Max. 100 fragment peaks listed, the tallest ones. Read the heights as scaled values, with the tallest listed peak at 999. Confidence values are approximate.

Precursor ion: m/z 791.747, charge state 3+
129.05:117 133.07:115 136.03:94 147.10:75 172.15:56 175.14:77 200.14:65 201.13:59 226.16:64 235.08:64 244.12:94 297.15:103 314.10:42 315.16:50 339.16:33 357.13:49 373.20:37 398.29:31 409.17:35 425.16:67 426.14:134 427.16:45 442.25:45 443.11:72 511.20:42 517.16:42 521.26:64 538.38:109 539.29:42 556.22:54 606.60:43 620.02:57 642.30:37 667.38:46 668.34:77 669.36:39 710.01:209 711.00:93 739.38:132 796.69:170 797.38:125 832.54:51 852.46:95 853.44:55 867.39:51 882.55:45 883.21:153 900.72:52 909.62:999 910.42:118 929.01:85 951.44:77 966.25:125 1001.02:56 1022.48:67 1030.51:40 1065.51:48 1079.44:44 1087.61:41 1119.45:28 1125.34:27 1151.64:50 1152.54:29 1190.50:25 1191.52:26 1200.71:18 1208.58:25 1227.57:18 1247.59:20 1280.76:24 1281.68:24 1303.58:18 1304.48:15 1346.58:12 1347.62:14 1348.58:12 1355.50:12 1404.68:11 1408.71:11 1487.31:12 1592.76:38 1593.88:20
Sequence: KQGEAKPGSEILWTDGLGVMTR
Confidence: 65%
Other contenders: none
Identified fragments: 129.05 = b_2++, 175.14 = y_1, 297.15 = b_3-NH3, 314.10 = b_3, 426.14 = b_4-NH3, 427.16 = b_4-NH3 M+1, 442.25 = b_9++, 443.11 = b_4, 620.02 = b_12++, 642.30 = b_6, 739.38 = b_7, 796.69 = b_8, 883.21 = b_9, 966.25 = y_18++, 1030.51 = y_19++

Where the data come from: The sample was digested using trypsin. Mass spectrometer: Orbitrap Fusion. Fragmentation method: HCD. Fragments were measured at unit resolution, so match them within 0.5 m/z.